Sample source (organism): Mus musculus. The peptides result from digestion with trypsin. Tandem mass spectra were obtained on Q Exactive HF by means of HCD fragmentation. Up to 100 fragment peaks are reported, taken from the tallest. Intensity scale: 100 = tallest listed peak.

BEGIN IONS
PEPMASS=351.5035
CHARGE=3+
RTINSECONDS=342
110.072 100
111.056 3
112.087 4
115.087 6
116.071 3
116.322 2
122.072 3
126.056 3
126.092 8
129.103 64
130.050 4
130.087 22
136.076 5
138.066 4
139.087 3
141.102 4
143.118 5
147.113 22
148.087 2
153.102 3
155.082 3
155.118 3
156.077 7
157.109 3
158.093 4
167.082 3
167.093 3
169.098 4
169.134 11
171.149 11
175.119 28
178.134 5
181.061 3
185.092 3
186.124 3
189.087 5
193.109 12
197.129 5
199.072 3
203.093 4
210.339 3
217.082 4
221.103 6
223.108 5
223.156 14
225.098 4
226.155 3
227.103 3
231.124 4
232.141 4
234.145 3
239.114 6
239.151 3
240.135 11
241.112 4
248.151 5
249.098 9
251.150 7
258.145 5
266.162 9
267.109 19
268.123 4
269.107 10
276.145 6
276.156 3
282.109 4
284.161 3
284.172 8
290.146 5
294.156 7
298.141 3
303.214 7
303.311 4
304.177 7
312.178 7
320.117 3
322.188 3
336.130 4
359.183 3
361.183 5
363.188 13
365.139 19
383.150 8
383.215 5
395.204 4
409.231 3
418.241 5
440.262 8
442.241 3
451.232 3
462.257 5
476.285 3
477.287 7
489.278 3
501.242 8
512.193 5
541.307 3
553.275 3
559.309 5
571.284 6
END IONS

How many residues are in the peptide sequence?
It has 9 residues.

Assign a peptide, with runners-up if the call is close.
#1 HMNETGVHK, probability 98%

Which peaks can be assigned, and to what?
Imm-H = 110.072, y1-H2O = 129.103, y1 = 147.113, y1-NH3 = 130.087, b3-H2O = 365.139, internal TGV-H2O = 240.135, b2 = 269.107, y2-H2O = 266.162, y4 = 440.262, b3 = 383.150, y2 = 284.172, internal GVH = 294.156, internal TGV = 258.145, b4 = 512.193, internal TGVH = 395.204, a2 = 241.112, y5 = 541.307

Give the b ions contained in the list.
b2, b3 and b4.

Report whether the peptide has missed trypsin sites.
Zero missed sites.

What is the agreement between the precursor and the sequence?
The m/z should be 351.5029 in theory, so the error is +1.7 ppm.